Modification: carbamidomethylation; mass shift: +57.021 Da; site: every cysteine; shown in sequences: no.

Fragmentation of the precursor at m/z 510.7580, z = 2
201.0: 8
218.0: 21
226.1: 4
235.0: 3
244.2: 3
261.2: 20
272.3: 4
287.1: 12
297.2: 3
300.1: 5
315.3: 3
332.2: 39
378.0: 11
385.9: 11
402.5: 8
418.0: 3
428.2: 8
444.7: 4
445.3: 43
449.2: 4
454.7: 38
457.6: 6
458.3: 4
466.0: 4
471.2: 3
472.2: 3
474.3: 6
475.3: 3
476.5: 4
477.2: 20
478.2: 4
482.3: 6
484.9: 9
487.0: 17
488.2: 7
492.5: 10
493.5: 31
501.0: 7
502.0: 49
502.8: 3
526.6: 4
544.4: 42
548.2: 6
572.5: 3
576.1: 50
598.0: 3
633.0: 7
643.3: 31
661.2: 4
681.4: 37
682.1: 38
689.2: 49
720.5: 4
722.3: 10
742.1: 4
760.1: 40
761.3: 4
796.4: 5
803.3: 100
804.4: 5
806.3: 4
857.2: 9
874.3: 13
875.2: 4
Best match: GCCVVLANK
Confidence: confident
Theoretical neutral mass: 1019.4892 Da
Neutral mass: 1019.501 Da
Order not shown by the fragments: G1-C2
Fragment annotation: 201.0 b_2-NH3, 218.0 b_2, 261.2 y_2, 332.2 y_3, 378.0 b_3, 428.2 y_4-NH3, 445.3 y_4, 477.2 b_4, 478.2 b_4 isotope, 502.0 precursor-H2O++, 544.4 y_5, 576.1 b_5, 643.3 y_6, 689.2 b_6, 760.1 b_7, 761.3 b_7 isotope, 803.3 y_7, 804.4 y_7 isotope, 857.2 b_8-NH3, 874.3 b_8, 875.2 b_8 isotope

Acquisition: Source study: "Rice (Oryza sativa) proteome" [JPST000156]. The sample under study is from Oryza sativa. Conditions of this sample: material: undifferentiated cultured cells; extract: tryptic digest; fraction: IEF fraction 5. Digestion was done with trypsin. The experiment used LTQ Orbitrap as its mass spectrometer. Fragment tolerance: 0.5 m/z.